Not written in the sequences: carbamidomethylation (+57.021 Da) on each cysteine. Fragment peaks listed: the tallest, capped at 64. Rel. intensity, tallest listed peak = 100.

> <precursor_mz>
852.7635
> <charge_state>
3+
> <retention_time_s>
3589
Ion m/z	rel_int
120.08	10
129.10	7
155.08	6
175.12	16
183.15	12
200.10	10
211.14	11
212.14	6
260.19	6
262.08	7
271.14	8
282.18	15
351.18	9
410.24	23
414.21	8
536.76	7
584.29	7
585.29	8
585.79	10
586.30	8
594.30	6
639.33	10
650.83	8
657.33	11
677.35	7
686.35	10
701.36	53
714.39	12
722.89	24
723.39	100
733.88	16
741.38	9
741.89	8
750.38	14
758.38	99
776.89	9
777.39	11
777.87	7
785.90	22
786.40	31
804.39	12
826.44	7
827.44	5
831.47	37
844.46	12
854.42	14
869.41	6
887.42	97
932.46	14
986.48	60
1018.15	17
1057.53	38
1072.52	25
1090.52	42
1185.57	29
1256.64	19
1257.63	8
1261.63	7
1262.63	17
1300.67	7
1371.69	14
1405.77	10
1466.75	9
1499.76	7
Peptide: YLHATAFQGTPLAQAVEGPSENVR
Confidence in the match: 0.99
PTMs: none | Share of listed intensity explained: 72% | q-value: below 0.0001 | Protein's organism: Homo sapiens
Assignments: y7 758.38, y8 887.42, y9 986.48, y6 701.36, b10 1090.52, y10 1057.53, b15^2+ M+1 786.40, y11 1185.57, b10-H2O 1072.52, internal PLAQ 410.24, b15^2+ 785.90, y14^2+ 733.88, y1 175.12, internal PLA 282.18, b8 932.46, b13 1371.69, b14^2+ 750.38, internal PL-CO 183.15, b7 804.39, internal PL 211.14, b15-NH3^2+ 777.39, b6 657.33, internal AQ 200.10, imm. F 120.08, b6-H2O 639.33, b13^2+ 686.35, b11-NH3^2+ 585.79, y14 1466.75, y6^2+ 351.18, b15-H2O^2+ 776.89, b14-H2O^2+ 741.38, b3 414.21, b5 586.30, b11-H2O^2+ 585.29, b12^2+ 650.83, internal AQA 271.14, b13-H2O^2+ 677.35, b12 1300.67, b14 1499.76, b10-H2O^2+ 536.76, b16-H2O^2+ 826.44, y11-H2O^2+ 584.29, y8-H2O 869.41, b11^2+ 594.30, internal GP 155.08

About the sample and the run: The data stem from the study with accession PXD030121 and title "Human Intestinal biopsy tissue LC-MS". Taxon: Homo sapiens. Recorded for this sample: material: colon biopsy tissue; clinical group: severe ulcerative colitis; treatment: none (no infliximab history). The protease used was trypsin. The mass spectrometer used was Orbitrap Exploris 480, with HCD as the fragmentation method.